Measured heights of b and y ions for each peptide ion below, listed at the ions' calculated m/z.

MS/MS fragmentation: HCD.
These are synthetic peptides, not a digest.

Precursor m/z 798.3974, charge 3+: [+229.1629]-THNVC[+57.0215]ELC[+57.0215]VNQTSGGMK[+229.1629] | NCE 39
1243.576 : 62 (b8)
1150.609 : 52 (y9)
1083.545 : 198 (b7)
1051.540 : 125 (y8)
970.461 : 354 (b6)
937.497 : 73 (y7)
843.401 : 62 (b12++)
841.419 : 187 (b5)
809.439 : 520 (y6)
708.391 : 832 (y5)
681.388 : 708 (b4)
621.359 : 645 (y4)
582.320 : 687 (b3)
564.338 : 323 (y3)
542.276 : 260 (b7++)
507.316 : 187 (y2)
485.734 : 999 (b6++)
468.277 : 416 (b2)
421.213 : 385 (b5++)
376.276 : 739 (y1)
341.198 : 583 (b4++)
331.218 : 198 (b1)
291.664 : 760 (b3++)
234.642 : 42 (b2++)

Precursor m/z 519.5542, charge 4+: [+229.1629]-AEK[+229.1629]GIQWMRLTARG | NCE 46
701.899 : 100 (b8++)
644.851 : 90 (y11++)
636.379 : 90 (b7++)
616.340 : 140 (y10++)
615.359 : 150 (b12+++)
592.336 : 80 (y13+++)
591.680 : 40 (b11+++)
559.798 : 50 (y9++)
549.322 : 60 (y12+++)
543.340 : 789 (b6++)
520.302 : 320 (b9+++)
517.309 : 490 (y5)
495.769 : 30 (y8++)
479.310 : 639 (b5++)
430.250 : 210 (b2)
422.768 : 999 (b4++)
404.225 : 370 (y4)
402.729 : 40 (y7++)
394.258 : 170 (b3++)
303.178 : 160 (y3)
301.207 : 190 (b1)
232.140 : 50 (y2)

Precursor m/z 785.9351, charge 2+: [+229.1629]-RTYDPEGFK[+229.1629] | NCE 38
1185.599 : 20 (y8)
991.505 : 30 (b6)
921.488 : 10 (y6)
806.461 : 699 (y5)
765.409 : 999 (b4)
709.408 : 20 (y4)
650.382 : 30 (b3)
580.366 : 140 (y3)
523.344 : 30 (y2)
487.319 : 10 (b2)
386.271 : 80 (b1)
376.276 : 110 (y1)

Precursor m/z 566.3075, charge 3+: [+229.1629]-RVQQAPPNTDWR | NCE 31
956.458 : 20 (y8)
885.421 : 120 (y7)
812.494 : 100 (b5)
788.369 : 70 (y6)
761.902 : 10 (b11++)
741.457 : 20 (b4)
691.316 : 10 (y5)
668.862 : 999 (b10++)
613.398 : 10 (b3)
611.349 : 20 (b9++)
560.825 : 40 (b8++)
455.277 : 70 (b6++)
443.214 : 100 (y7++)
406.751 : 110 (b5++)
394.688 : 10 (y6++)
371.232 : 40 (b4++)
361.198 : 739 (y2)
307.203 : 20 (b3++)
175.119 : 50 (y1)

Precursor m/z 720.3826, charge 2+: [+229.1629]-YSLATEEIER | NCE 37
1265.646 : 190 (b9)
1136.604 : 90 (b8)
1047.532 : 400 (y9)
1023.520 : 579 (b7)
960.500 : 150 (y8)
894.477 : 400 (b6)
847.416 : 200 (y7)
776.378 : 110 (y6)
765.434 : 270 (b5)
675.331 : 50 (y5)
664.387 : 370 (b4)
593.350 : 280 (b3)
546.288 : 260 (y4)
480.266 : 320 (b2)
417.246 : 330 (y3)
393.234 : 340 (b1)
304.162 : 60 (y2)
175.119 : 999 (y1)

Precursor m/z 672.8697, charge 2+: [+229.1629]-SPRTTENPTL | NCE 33
1213.637 : 10 (b9)
1028.537 : 130 (y9)
1015.537 : 240 (b7)
901.494 : 80 (b6)
607.322 : 999 (b9++)
570.356 : 20 (b3)
556.799 : 380 (b8++)
508.272 : 569 (b7++)
451.251 : 340 (b6++)
444.245 : 50 (y4)
386.729 : 40 (b5++)
330.202 : 450 (y3)
317.202 : 200 (b1)
233.150 : 70 (y2)

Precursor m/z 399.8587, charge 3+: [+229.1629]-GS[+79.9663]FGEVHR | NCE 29
787.323 : 90 (b5)
658.280 : 120 (b4)
597.310 : 260 (y5)
540.289 : 320 (y4)
454.190 : 100 (b2)
411.246 : 949 (y3)
312.178 : 999 (y2)
299.159 : 150 (y5++)
287.192 : 100 (b1)
270.648 : 40 (y4++)
206.127 : 370 (y3++)
175.119 : 819 (y1)
156.593 : 260 (y2++)

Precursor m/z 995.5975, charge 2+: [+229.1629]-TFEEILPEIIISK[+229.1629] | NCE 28
1659.977 : 30 (y12)
1614.919 : 20 (b12)
1527.887 : 50 (b11)
1512.909 : 30 (y11)
1414.803 : 60 (b10)
1383.866 : 60 (y10)
1301.719 : 50 (b9)
1254.823 : 80 (y9)
1188.635 : 60 (b8)
1141.739 : 270 (y8)
1028.655 : 899 (y7)
962.540 : 999 (b6)
931.603 : 20 (y6)
849.456 : 400 (b5)
802.560 : 70 (y5)
736.371 : 270 (b4)
689.476 : 100 (y4)
607.329 : 150 (b3)
576.392 : 170 (y3)
478.286 : 80 (b2)
463.308 : 250 (y2)
376.276 : 130 (y1)
331.218 : 110 (b1)

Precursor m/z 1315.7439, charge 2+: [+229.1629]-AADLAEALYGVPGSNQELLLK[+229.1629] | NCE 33
1831.053 : 10 (y15)
1760.016 : 20 (y14)
1646.932 : 70 (y13)
1483.868 : 170 (y12)
1426.847 : 40 (y11)
1327.778 : 999 (y10)
1303.710 : 599 (b11)
1230.725 : 40 (y9)
1204.641 : 360 (b10)
1173.704 : 30 (y8)
1147.620 : 290 (b9)
1086.672 : 40 (y7)
984.556 : 579 (b8)
972.629 : 40 (y6)
871.472 : 569 (b7)
844.570 : 60 (y5)
800.435 : 460 (b6)
715.528 : 160 (y4)
671.393 : 310 (b5)
664.393 : 70 (y10++)
602.444 : 220 (y3)
600.355 : 280 (b4)
489.360 : 300 (y2)
487.271 : 669 (b3)
376.276 : 480 (y1)
372.244 : 100 (b2)
301.207 : 110 (b1)

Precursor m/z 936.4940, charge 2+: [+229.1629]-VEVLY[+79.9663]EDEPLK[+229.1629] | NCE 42
1315.638 : 10 (y8)
1286.575 : 50 (b8)
1157.533 : 110 (b7)
1042.506 : 40 (b6)
959.525 : 40 (y6)
913.463 : 70 (b5)
830.482 : 40 (y5)
715.455 : 150 (y4)
670.434 : 290 (b4)
586.413 : 509 (y3)
557.350 : 410 (b3)
489.360 : 80 (y2)
458.281 : 999 (b2)
376.276 : 609 (y1)
329.239 : 350 (b1)

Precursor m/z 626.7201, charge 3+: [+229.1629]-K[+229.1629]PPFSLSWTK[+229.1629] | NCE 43
1291.725 : 210 (y9)
1215.750 : 30 (b7)
1194.672 : 80 (y8)
1128.718 : 20 (b6)
1097.619 : 60 (y7)
1015.634 : 60 (b5)
950.551 : 180 (y6)
928.602 : 30 (b4)
863.519 : 130 (y5)
751.942 : 20 (b9++)
750.435 : 579 (y4)
701.418 : 20 (b8++)
684.481 : 30 (b2)
663.403 : 430 (y3)
646.366 : 330 (y9++)
608.379 : 280 (b7++)
597.840 : 30 (y8++)
587.428 : 979 (b1)
564.863 : 230 (b6++)
508.321 : 729 (b5++)
477.323 : 999 (y2)
464.805 : 500 (b4++)
391.270 : 20 (b3++)
376.276 : 689 (y1)
342.744 : 250 (b2++)
332.205 : 20 (y3++)
294.218 : 420 (b1++)

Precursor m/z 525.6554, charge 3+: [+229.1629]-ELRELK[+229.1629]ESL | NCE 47
947.561 : 70 (y6)
870.525 : 220 (b5)
818.518 : 80 (y5)
757.441 : 40 (b4)
705.434 : 180 (y4)
628.398 : 50 (b3)
608.877 : 170 (y8++)
552.335 : 190 (y7++)
474.284 : 20 (y6++)
472.297 : 450 (b2)
435.766 : 60 (b5++)
379.224 : 140 (b4++)
359.213 : 999 (b1)
314.703 : 250 (b3++)
219.134 : 200 (y2)
132.102 : 250 (y1)

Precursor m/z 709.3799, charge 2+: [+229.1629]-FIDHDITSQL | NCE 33
1158.599 : 10 (b8)
1071.567 : 30 (b7)
970.520 : 70 (b6)
857.435 : 170 (b5)
742.409 : 50 (b4)
643.833 : 60 (b9++)
605.350 : 130 (b3)
579.803 : 90 (b8++)
536.287 : 170 (b7++)
490.323 : 30 (b2)
485.763 : 270 (b6++)
448.240 : 20 (y4)
429.221 : 999 (b5++)
377.239 : 40 (b1)
347.193 : 30 (y3)
260.160 : 50 (y2)